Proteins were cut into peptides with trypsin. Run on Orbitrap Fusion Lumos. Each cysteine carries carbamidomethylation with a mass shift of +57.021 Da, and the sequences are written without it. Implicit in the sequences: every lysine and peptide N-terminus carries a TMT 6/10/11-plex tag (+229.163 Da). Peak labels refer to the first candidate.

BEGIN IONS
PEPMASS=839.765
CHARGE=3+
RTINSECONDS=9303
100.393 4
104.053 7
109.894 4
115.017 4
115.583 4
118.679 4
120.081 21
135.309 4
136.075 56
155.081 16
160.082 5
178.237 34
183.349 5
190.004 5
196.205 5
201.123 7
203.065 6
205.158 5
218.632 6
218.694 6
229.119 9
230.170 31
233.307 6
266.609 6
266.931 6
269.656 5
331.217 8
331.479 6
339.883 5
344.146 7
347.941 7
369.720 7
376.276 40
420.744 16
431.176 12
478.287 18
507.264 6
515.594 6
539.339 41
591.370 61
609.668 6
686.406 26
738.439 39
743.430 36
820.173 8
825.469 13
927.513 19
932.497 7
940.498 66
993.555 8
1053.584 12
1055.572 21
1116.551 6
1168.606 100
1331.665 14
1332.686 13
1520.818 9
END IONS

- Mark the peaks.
  y(1) (376.276) | y(2) (539.339) | y(3) (686.406) | y(4) (743.430) | y(5)^2+ (420.744) | y(6) (927.513) | y(8) (1055.572) | b(1) (331.217) | b(2) (478.287) | b(3) (591.370) | b(4) (738.439) | b(5) (825.469) | b(6) (940.498) | b(7) (1053.584) | b(8) (1168.606) | b(9) (1331.665) | int PG (155.081) | int DL-CO (201.123) | int SD (203.065) | int DL (229.119) | int DLD (344.146) | int SDLD (431.176) | imm(M) (104.053) | imm(F) (120.081) | imm(Y) (136.075) | intact tag (230.170)

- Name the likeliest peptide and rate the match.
  TFIFSDLDYMGASPGFYK
Match confidence: 0.99
Other contenders: none found

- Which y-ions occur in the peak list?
  y1, y2, y3, y4, y5, y6 and y8.

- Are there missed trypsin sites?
  Zero missed sites.

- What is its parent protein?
  Tryptophan--tRNA ligase, cytoplasmic (WARS1, A0ABI7XNA1), residues 237 to 254.